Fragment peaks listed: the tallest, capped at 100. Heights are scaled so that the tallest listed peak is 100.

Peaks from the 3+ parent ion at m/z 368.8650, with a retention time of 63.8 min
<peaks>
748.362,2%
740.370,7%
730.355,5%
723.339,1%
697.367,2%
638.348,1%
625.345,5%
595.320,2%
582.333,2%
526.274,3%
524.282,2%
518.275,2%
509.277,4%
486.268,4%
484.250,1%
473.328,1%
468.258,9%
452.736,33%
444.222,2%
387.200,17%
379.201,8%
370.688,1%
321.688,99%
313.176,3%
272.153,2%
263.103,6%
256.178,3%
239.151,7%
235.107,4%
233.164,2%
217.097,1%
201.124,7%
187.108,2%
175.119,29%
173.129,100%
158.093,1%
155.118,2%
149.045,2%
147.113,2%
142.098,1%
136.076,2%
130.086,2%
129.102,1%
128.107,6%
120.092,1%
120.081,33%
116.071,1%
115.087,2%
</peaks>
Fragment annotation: 120.081 imm. F | 158.093 y1-NH3 | 173.129 a2 | 175.119 y1 | 201.124 b2 | 235.107 FD-CO internal | 256.178 VR internal | 263.103 FD internal | 272.153 y4^2 | 313.176 y5-NH3^2 | 321.688 y5^2 | 370.688 y6-NH3^2 | 379.201 y6^2 | 387.200 y3 | 444.222 y7-NH3^2 | 452.736 y7^2 | 468.258 DVRP internal | 509.277 y8^2 | 518.275 FDVR internal | 526.274 y4-NH3 | 625.345 y5-NH3 | 740.370 y6-NH3
First choice: SLFDVRPDR
P(correct): 0.99
PTMs: none
Elemental formula: C48H77N15O15
Calculated mass: 1103.5724 Da
Mass error: +0.7 ppm
Backbone bonds with an ion: 7 of 8
From protein: RNA helicase (101735665, A0A8R2AQP5)
Position in protein: 416-424
Precursor neutral mass: 1103.573 Da
Order not fixed by the main ion series: P7-D8

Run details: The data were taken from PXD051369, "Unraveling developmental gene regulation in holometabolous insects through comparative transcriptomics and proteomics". Origin (species): Bombyx mori. Sample details: material: whole animal; time: egg, freshly laid (white); stage: egg. The proteins underwent trypsin digestion. Tandem mass spectra were obtained on Orbitrap Exploris 480 by means of HCD fragmentation.